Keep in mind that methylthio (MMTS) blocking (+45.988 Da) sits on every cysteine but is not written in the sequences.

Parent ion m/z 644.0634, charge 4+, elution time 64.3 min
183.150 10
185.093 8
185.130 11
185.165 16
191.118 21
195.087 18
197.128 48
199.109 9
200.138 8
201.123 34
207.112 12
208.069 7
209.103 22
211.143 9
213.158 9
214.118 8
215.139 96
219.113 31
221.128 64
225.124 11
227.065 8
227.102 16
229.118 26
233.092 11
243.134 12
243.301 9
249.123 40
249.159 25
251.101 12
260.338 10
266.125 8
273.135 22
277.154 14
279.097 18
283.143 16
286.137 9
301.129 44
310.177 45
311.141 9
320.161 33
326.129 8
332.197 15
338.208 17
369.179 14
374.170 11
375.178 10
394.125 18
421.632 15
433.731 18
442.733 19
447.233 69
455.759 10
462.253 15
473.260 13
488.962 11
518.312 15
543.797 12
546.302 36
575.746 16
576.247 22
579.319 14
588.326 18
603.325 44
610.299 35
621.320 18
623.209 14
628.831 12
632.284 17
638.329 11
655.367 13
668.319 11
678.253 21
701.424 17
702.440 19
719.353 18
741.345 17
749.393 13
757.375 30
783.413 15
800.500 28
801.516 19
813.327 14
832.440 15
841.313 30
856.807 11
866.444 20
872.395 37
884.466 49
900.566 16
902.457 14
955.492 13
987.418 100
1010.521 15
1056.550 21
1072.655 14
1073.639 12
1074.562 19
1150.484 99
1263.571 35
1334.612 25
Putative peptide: EILAHGPTTATFALYDDFYHYK
Confidence in the match: 99%
Bonds covered: 11 of 21
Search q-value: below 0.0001
Source protein: Cathepsin B-like cysteine proteinase 4 (LOC103508275, A0A1S3CZH9)
Residues: 252-273
Residues whose order the peaks leave open: E1-I2, L3-T11, Y21-K22
Fragment ions:
  310.177 y2
  447.233 y3
  610.299 y4
  757.375 y5
  872.395 y6
  987.418 y7
  1150.484 y8
  575.746 y8++
  1263.571 y9
  632.284 y9++
  1334.612 y10
  741.345 y11++
  243.134 b2
  225.124 b2-H2O
  338.208 b3-H2O
  546.302 b5-H2O
  603.325 b6-H2O
  1074.562 b11-H2O
  215.139 a2
  266.125 internal AHG
  320.161 internal ATF
  332.197 internal FAL
  394.125 internal YDD
  576.247 y8++ isotope

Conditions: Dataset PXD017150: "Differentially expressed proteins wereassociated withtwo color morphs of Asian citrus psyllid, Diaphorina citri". Organism of origin: Diaphorina citri. Digestion was done with trypsin. The experiment used Q Exactive as its mass spectrometer.